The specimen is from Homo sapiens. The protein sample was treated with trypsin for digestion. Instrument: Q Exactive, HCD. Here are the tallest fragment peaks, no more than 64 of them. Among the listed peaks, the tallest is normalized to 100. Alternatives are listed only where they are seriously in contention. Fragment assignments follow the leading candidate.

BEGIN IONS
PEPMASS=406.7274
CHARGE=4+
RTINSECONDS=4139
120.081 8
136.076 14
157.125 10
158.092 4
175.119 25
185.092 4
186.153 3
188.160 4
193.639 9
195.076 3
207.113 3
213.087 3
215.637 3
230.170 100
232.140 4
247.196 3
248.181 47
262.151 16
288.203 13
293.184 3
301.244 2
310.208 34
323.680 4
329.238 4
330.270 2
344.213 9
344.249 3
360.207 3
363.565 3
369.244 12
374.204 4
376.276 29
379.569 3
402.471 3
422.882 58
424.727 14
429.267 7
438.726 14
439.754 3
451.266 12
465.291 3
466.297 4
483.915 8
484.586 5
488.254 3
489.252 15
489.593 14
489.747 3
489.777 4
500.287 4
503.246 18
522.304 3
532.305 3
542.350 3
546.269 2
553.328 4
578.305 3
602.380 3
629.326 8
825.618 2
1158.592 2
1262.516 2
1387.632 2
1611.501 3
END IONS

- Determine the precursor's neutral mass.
  Neutral mass: 1622.880 Da; formula: (m/z − 1.00728) × 4.

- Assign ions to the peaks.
  b1++: 193.64
intact tag: 230.17
y3++: 310.21
b3++: 323.68
b4++: 374.20
y1: 376.28
precursor-NH3++++: 402.47
b5++: 438.73
y6++: 489.78
b2-NH3: 500.29
b6++: 503.25
y3-NH3: 602.38
b3-NH3: 629.33

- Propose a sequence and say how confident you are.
  (tmt)-RMETEESRK(tmt) (confidence 99%)

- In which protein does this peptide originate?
  GTP-binding protein 4 (GTPBP4, Q9BZE4), residues 387 to 395.

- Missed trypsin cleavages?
  After R1 and R8; 2 in total.

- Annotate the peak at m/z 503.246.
  m/z 503.246 represents b6++, namely the first 6 residues (RMETEE), charge 2+.